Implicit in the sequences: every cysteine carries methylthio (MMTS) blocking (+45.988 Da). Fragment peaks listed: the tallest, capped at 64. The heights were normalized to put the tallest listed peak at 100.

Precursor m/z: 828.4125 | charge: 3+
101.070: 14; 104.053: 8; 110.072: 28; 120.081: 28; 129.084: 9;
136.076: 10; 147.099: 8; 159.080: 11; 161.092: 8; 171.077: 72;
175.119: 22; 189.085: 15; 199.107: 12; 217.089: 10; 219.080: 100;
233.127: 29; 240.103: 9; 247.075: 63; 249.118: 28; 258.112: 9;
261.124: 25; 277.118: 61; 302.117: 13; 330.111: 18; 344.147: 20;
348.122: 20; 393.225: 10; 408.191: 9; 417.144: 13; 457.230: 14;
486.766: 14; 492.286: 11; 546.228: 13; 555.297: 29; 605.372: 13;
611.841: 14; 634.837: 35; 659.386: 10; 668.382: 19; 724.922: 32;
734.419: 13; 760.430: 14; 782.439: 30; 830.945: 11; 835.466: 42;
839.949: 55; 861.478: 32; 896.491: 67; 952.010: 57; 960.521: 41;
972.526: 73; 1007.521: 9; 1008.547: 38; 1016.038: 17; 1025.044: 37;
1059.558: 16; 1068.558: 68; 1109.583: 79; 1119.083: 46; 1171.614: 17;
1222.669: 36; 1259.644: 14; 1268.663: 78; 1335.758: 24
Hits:
1) DMTSEQLDDILLHHTEIVFAR: 0.99
Calculated mass: 2482.2162 Da
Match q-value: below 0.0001
Residues the ladder does not order: D1-M2, I17-V18, F19-A20
What each peak is: immonium Q (101.070), immonium M (104.053), immonium H (110.072), immonium F (120.081), int. TS-CO (161.092), int. TS-H2O (171.077), y1 (175.119), int. TS (189.085), a2 (219.080), b2 (247.075), b3-H2O (330.111), int. LDD (344.147), b3 (348.122), y3 (393.225), b4-H2O (417.144), int. LDDI (457.230), y8^2+ (486.766), y9^2+ (555.297), y5 (605.372), y10^2+ (611.841), y11^2+ (668.382), y12^2+ (724.922), y6 (734.419), y13^2+ (782.439), y14-H2O^2+ (830.945), y7 (835.466), y14^2+ (839.949), y15^2+ (896.491), y16-NH3^2+ (952.010), y16^2+ (960.521), y8 (972.526), y17-H2O^2+ (1016.038), y17^2+ (1025.044), y18-H2O^2+ (1059.558), y18^2+ (1068.558), y9 (1109.583), y19^2+ (1119.083), y10 (1222.669), y11 (1335.758)

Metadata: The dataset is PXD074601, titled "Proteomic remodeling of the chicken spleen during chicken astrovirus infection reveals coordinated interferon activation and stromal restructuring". Sample: Gallus gallus. Conditions of this sample: strain: specific-pathogen-free White Leghorn; material: spleen; time: 4 days post-infection. Digested with trypsin. MS instrument: Q Exactive.